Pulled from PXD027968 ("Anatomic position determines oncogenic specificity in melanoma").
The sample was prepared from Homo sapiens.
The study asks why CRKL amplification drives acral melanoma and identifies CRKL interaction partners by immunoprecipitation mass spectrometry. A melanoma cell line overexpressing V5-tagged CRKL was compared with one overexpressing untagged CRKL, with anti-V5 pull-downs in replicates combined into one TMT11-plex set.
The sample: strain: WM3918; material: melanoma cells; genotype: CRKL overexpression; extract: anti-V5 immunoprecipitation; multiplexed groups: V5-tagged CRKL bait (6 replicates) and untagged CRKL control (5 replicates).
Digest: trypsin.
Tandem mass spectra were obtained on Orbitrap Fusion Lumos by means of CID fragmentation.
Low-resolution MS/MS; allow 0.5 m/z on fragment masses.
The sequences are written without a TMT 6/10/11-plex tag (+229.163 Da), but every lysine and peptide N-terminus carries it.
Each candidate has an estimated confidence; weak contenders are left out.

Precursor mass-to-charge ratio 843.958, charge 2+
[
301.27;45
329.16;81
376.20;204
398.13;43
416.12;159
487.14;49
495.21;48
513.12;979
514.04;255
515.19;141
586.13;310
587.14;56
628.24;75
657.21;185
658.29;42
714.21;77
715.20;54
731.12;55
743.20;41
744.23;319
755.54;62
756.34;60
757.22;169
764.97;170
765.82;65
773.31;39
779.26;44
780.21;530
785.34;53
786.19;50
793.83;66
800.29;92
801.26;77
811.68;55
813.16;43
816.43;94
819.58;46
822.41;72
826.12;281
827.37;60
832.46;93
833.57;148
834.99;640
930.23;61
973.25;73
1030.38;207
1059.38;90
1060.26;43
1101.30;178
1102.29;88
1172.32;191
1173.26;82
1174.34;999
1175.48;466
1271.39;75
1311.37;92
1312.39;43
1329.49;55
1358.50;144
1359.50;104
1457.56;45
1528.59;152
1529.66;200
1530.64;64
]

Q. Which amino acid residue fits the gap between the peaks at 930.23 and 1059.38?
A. A gap of 129.15 fits glutamate (E), residue mass 129.04.

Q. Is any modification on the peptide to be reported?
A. No, none to report.

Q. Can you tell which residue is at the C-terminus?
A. Lysine, symbol K.

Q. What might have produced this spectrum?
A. VSVAAGSEEDHK 0.99

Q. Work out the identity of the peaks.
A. 1174.34 = b10, 513.12 = y2, 834.99 = parent-H2O++, 1175.48 = b10 iso1, 586.13 = b4, 514.04 = y2 iso1, 1030.38 = y7, 376.20 = y1, 1172.32 = y9, 657.21 = b5, 1101.30 = y8, 757.22 = y4, 416.12 = b2, 1358.50 = y11, 515.19 = b3, 1359.50 = y11 iso1, 1311.37 = b11, 1059.38 = b9, 1102.29 = y8 iso1, 1173.26 = y9 iso1, 329.16 = b1, 801.26 = b7, 714.21 = b6, 628.24 = y3, 1271.39 = y10, 973.25 = y6, 930.23 = b8, 587.14 = b4 iso1, 495.21 = y2-H2O, 1312.39 = b11 iso1, 1060.26 = b9 iso1, 398.13 = b2-H2O, 658.29 = b5 iso1, 773.31 = a7

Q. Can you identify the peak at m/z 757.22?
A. The peak at m/z 757.22 is the ion y4, which here means the last 4 residues (EDHK), charge 1+.

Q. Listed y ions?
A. y1, y2, y3, y4, y6, y7, y8, y9, y10 and y11.

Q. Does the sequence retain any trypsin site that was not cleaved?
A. No missed sites.

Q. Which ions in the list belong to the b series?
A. b1, b2, b3, b4, b5, b6, b7, b8, b9, b10 and b11.